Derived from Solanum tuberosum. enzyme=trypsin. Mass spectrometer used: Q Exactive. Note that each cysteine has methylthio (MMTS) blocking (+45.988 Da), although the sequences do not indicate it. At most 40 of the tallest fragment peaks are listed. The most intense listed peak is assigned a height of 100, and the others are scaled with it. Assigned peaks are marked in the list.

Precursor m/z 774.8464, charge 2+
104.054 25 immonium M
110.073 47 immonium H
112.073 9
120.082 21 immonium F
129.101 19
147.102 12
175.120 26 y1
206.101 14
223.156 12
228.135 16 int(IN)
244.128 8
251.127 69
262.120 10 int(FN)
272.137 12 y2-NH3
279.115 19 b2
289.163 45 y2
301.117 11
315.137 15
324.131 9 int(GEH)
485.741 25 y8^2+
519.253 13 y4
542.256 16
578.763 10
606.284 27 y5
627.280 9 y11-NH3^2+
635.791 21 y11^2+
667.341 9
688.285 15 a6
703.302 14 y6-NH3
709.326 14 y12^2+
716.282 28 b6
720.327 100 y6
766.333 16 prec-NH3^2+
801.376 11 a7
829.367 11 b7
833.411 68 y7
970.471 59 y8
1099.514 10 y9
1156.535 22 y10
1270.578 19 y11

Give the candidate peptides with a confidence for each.
1. MFNGEHINSTENR 0.99